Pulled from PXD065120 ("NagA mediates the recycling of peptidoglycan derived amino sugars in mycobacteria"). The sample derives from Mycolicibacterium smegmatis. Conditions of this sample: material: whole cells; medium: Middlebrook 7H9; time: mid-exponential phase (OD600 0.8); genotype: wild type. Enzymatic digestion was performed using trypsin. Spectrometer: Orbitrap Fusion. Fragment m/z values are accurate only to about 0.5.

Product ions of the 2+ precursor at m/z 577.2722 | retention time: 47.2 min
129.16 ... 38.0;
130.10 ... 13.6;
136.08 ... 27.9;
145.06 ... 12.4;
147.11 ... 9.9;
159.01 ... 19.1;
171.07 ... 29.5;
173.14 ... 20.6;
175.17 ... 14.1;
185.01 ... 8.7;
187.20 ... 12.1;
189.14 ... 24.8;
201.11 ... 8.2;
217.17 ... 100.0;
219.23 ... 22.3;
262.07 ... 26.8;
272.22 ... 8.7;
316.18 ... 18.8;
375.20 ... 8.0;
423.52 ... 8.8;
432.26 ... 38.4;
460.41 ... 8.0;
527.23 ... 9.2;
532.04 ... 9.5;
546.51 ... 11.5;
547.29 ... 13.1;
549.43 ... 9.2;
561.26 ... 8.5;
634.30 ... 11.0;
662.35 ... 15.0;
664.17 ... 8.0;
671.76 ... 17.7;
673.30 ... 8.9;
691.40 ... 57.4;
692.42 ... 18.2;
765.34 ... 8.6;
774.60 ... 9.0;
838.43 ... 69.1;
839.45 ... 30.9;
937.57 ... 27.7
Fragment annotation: y1 +K 147.11; y2 +D 262.07; y3 +L 375.20; y4 +G 432.26; y5 +D 547.29; y6 +S 634.30; y7 +G 691.40; y8 +F 838.43; y9 +V 937.57; b2 +TD 217.17; b3 +V 316.18; y1-H2O 129.16; y7-H2O 673.30; a2 189.14; y7 13C 692.42; y8 13C 839.45
Possible identities:
1. TDVFGSDGLDK	99%
Mods: none | Elemental formula: C49H76N12O20 | Error: -0.0 ppm | Explained intensity: 61% | Backbone bonds with an ion: 9 of 10 | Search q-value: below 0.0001